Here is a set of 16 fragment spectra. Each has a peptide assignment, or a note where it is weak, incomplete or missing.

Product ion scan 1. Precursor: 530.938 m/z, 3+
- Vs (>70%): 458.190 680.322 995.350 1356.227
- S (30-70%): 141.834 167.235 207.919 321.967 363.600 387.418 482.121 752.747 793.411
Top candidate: DAEAALQVLEEFGAK
Confidence in the match: 60%
Annotation:
| m/z | ion |
|---|---|
| 458.190 | b5 |
| 680.322 | y6 |
| 793.411 | y7 |

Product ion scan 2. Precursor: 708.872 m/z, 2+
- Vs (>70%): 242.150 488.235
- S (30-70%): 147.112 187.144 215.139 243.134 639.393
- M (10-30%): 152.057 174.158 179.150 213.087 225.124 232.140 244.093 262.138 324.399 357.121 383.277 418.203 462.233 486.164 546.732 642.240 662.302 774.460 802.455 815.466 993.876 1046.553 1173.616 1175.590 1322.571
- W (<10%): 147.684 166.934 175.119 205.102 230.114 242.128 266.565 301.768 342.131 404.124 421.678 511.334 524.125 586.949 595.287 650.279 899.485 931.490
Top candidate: LQEFALNLPEDK
Confidence in the match: 99%
Annotation:
| m/z | ion |
|---|---|
| 147.112 | y1 |
| 225.124 | b2-NH3 |
| 242.150 | b2 |
| 262.138 | y2 |
| 342.131 | int(PED) |
| 488.235 | y4 |
| 899.485 | y8 |
| 1046.553 | y9 |
| 1175.590 | y10 |

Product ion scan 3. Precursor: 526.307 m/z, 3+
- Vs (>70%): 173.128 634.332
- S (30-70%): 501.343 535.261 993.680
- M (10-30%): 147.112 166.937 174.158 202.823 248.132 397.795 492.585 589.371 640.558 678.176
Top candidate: RYSQVVETILQIK
Confidence in the match: 90%
Annotation:
| m/z | ion |
|---|---|
| 147.112 | y1 |
| 501.343 | y4 |
| 535.261 | b4 |
| 634.332 | b5 |

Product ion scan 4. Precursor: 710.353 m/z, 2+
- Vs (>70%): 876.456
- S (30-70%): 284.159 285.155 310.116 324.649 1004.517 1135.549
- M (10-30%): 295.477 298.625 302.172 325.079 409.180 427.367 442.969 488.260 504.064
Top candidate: VGQMQSSLTQGQR
Confidence in the match: 90%
Annotation:
| m/z | ion |
|---|---|
| 284.159 | int(SLT-H2O) |
| 285.155 | b3 |
| 302.172 | int(SLT) |
| 488.260 | y4 |
| 876.456 | y8 |
| 1004.517 | y9 |
| 1135.549 | y10 |

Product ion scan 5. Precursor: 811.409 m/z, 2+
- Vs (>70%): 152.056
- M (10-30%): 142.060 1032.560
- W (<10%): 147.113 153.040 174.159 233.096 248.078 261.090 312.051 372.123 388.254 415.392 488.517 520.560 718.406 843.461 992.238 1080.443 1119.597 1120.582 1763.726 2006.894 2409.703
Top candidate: EMELSGSGLGSSVIQK
Confidence in the match: 90%
Annotation:
| m/z | ion |
|---|---|
| 147.113 | y1 |
| 233.096 | a2 |
| 261.090 | b2 |
| 372.123 | b3-H2O |
| 388.254 | y3 |
| 718.406 | y7 |
| 1032.560 | y11 |
| 1119.597 | y12 |

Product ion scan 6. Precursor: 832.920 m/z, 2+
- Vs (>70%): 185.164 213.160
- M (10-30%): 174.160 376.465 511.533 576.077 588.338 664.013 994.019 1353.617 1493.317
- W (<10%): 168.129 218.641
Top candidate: VLVDGTFC(cam)NAALQEK
Confidence in the match: 60%
Annotation:
| m/z | ion |
|---|---|
| 185.164 | a2 |
| 213.160 | b2 |
| 588.338 | y5 |
| 1353.617 | y12 |

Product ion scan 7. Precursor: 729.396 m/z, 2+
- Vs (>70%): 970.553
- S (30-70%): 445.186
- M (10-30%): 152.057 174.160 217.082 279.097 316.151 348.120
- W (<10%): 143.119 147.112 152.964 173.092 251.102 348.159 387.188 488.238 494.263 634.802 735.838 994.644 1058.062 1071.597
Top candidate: TDVATPALAALTGEK
Confidence in the match: 90%
Annotation:
| m/z | ion |
|---|---|
| 147.112 | y1 |
| 173.092 | int(AT) |
| 217.082 | b2 |
| 316.151 | b3 |
| 387.188 | b4 |
| 488.238 | b5 |
| 970.553 | y10 |
| 1071.597 | y11 |

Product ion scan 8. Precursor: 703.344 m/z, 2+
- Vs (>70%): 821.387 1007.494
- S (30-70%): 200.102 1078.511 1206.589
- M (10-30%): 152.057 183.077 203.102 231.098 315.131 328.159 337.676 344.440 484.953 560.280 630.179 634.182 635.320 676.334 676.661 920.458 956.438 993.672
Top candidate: AQQASVWSSANTR
Confidence in the match: 99%
Annotation:
| m/z | ion |
|---|---|
| 183.077 | b2-NH3 |
| 200.102 | b2 |
| 328.159 | b3 |
| 635.320 | y6 |
| 821.387 | y7 |
| 920.458 | y8 |
| 1007.494 | y9 |
| 1078.511 | y10 |
| 1206.589 | y11 |

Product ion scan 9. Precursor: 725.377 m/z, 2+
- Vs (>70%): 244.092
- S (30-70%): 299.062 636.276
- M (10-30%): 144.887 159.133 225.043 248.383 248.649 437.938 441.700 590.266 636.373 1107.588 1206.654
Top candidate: DQVDDVIELLYK
Confidence in the match: 60%
Annotation:
| m/z | ion |
|---|---|
| 244.092 | b2 |
| 1107.588 | y9 |
| 1206.654 | y10 |

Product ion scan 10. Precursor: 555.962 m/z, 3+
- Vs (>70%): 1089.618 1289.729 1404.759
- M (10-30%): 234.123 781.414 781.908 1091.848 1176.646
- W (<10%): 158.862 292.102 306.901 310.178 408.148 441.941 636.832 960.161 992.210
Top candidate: NFDLSPGVLRFSASR
Confidence in the match: 90%
Annotation:
| m/z | ion |
|---|---|
| 234.123 | a2 |
| 1089.618 | y10 |
| 1176.646 | y11 |
| 1289.729 | y12 |
| 1404.759 | y13 |

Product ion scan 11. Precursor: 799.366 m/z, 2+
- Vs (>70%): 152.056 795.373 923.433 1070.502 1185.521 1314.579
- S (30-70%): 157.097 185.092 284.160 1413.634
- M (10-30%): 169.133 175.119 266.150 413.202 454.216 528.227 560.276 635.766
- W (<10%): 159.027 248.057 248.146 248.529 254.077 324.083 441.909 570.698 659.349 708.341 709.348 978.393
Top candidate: SPVEDFQSGSNFQR
Confidence in the match: 99%
Annotation:
| m/z | ion |
|---|---|
| 157.097 | a2 |
| 175.119 | y1 |
| 185.092 | b2 |
| 266.150 | b3-H2O |
| 284.160 | b3 |
| 413.202 | b4 |
| 528.227 | b5 |
| 708.341 | y6 |
| 795.373 | y7 |
| 923.433 | y8 |
| 1070.502 | y9 |
| 1185.521 | y10 |
| 1314.579 | y11 |
| 1413.634 | y12 |

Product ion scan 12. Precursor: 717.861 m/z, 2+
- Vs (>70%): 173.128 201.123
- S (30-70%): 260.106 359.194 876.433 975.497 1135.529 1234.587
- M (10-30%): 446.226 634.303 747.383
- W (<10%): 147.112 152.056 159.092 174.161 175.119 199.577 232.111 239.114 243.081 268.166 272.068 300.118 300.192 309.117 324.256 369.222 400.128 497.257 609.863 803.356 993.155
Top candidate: TVVC(cam)VELSTSPDK
Confidence in the match: 99%
Annotation:
| m/z | ion |
|---|---|
| 147.112 | y1 |
| 173.128 | a2 |
| 201.123 | b2 |
| 232.111 | int(VC(cam)-CO) |
| 260.106 | int(VC(cam)) |
| 300.118 | int(SPD) |
| 300.192 | b3 |
| 359.194 | y3 |
| 446.226 | y4 |
| 634.303 | y6 |
| 747.383 | y7 |
| 876.433 | y8 |
| 975.497 | y9 |
| 1135.529 | y10 |
| 1234.587 | y11 |

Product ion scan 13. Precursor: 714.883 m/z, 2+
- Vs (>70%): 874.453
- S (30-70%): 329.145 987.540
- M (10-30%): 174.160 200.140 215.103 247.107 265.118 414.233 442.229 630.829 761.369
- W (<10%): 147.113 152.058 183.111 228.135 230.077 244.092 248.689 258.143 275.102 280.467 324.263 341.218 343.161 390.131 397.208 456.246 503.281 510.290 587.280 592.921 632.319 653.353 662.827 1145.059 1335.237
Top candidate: VDNLIIEENEIK
Confidence in the match: 99%
Annotation:
| m/z | ion |
|---|---|
| 147.113 | y1 |
| 200.140 | int(NL-CO) |
| 215.103 | b2 |
| 228.135 | int(NL) |
| 230.077 | int(DN) |
| 244.092 | int(EN) |
| 329.145 | b3 |
| 341.218 | int(NLI) |
| 343.161 | int(DNL) |
| 414.233 | a4 |
| 442.229 | b4 |
| 456.246 | int(DNLI) |
| 503.281 | y4 |
| 761.369 | y6 |
| 874.453 | y7 |
| 987.540 | y8 |

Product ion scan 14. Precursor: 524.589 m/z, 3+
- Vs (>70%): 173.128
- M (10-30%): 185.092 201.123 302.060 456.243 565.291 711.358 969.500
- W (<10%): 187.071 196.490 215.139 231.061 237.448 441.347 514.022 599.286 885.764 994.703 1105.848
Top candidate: DPETAFSLFC(cam)RTK
Confidence in the match: 90%
Annotation:
| m/z | ion |
|---|---|
| 185.092 | a2 |
| 456.243 | y7++ |
| 565.291 | y9++ |
| 711.358 | y5 |

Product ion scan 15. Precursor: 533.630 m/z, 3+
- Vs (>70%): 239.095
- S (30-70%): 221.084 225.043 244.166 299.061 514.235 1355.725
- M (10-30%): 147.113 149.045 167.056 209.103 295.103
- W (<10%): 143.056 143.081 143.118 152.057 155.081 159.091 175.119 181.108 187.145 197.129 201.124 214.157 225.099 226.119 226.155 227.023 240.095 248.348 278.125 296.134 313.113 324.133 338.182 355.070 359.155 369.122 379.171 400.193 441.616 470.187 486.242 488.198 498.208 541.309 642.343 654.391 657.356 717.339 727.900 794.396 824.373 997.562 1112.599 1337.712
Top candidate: AARELLTLEDKDPK
Confidence in the match: 99%
Annotation:
| m/z | ion |
|---|---|
| 143.081 | b2 |
| 147.113 | y1 |
| 226.155 | y2-H2O |
| 244.166 | y2 |
| 359.155 | int(DKD) |
| 488.198 | int(EDKD) |
| 541.309 | b5 |
| 642.343 | y11-NH3++ |
| 654.391 | b6 |
| 997.562 | b9 |
| 1112.599 | b10 |
| 1337.712 | b12-H2O |
| 1355.725 | b12 |

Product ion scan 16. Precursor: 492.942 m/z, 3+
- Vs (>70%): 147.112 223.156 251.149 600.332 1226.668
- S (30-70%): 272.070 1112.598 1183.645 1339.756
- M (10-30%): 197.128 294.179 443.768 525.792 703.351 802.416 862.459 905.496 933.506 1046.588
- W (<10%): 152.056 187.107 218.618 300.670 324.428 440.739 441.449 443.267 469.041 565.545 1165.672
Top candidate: HLYFRPAGIGAFK
Confidence in the match: 90%
Annotation:
| m/z | ion |
|---|---|
| 147.112 | y1 |
| 223.156 | a2 |
| 251.149 | b2 |
| 294.179 | y2 |
| 1046.588 | y10-NH3 |
| 1112.598 | b10 |
| 1183.645 | b11 |
| 1226.668 | y11 |
| 1339.756 | y12 |

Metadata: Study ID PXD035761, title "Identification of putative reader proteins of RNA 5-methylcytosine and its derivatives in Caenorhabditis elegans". The biological material was derived from Caenorhabditis elegans. Cleavage enzyme: trypsin. The instrument used was Q Exactive. Where isotope peaks gave a fragment's charge, it was converted to its singly charged m/z.